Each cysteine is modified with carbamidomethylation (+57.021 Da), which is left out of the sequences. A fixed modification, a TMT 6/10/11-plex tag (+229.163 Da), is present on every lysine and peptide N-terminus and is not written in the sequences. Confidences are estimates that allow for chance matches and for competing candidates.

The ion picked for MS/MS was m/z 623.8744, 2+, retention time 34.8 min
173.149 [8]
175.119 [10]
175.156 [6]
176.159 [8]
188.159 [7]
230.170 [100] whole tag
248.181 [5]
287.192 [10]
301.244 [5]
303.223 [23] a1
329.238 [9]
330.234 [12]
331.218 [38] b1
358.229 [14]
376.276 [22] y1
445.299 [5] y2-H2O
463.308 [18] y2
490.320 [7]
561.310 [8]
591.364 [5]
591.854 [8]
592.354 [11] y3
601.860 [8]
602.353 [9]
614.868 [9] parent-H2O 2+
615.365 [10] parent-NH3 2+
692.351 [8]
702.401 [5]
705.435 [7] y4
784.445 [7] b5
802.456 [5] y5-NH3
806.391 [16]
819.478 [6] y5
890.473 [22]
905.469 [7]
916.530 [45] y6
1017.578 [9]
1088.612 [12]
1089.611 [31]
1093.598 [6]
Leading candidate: TPNLESK (0.99)
Mods: only the fixed ones
Molecular formula: C49[13C]8H97N11[15N]2O17
Monoisotopic mass: 1245.7334 Da
Intensity explained: 54%
Bond coverage: 6 of 6
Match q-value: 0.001
Protein match: Protein DOP1B (Dop1b, Q3UHQ6)
Residues: 1814-1820
Neutral mass: 1245.734 Da
Order not fixed by the main ion series: none

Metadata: Organisms in this study: Homo sapiens and Mus musculus. Experimental condition: method: TMT isobaric labelling, high pH reversed-phase fractionation, nanoLC-MS/MS DDA; fraction: fraction 11. Proteins were proteolysed with trypsin. Fragmentation technique: HCD.